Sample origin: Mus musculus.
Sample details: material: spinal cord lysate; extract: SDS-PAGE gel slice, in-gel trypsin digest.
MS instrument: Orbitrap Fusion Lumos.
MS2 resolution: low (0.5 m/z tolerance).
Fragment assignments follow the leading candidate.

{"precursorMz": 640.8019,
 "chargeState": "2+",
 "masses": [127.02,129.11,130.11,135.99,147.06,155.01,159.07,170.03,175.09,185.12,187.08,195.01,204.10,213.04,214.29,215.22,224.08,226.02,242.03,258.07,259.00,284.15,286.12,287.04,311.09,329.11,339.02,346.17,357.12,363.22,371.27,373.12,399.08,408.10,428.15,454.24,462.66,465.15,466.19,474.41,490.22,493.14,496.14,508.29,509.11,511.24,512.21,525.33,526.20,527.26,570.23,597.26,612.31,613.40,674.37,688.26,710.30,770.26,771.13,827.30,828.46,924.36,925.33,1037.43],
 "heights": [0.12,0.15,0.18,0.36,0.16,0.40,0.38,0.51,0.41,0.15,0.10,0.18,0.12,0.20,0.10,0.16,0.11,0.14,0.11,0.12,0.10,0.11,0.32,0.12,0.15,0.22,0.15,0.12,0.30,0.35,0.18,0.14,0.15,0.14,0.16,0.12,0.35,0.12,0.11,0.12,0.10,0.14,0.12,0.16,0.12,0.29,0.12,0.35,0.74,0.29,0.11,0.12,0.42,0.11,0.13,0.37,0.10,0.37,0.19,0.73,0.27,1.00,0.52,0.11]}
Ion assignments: 924.36 -> y8, 526.20 -> y4, 827.30 -> y7, 925.33 -> y8 isotope, 175.09 -> y1, 770.26 -> y6, 135.99 -> immonium Y, 462.66 -> y8++, 363.22 -> y3, 357.12 -> b4, 527.26 -> y4 isotope, 511.24 -> b6, 828.46 -> y7 isotope, 329.11 -> a4, 213.04 -> b2, 771.13 -> y6 isotope, 195.01 -> b2-H2O, 508.29 -> y4-H2O, 185.12 -> a2, 339.02 -> b4-H2O, 493.14 -> b6-H2O, 454.24 -> b5, 512.21 -> b6 isotope, 346.17 -> y3-NH3, 258.07 -> y2-H2O, 242.03 -> a3
Likeliest peptide: (-17.03)-QTGSPGMIYSTR
Confidence in the match: very strong
PTMs: ammonia loss on the N-terminus; Formula: C54H85N15O19S; Precursor mass error: +2.0 ppm; Explained intensity: 54%; Protein match: Voltage-gated potassium channel subunit beta-2 (Kcnab2, P62482); Residues: 17-28; Measured neutral mass: 1279.589 Da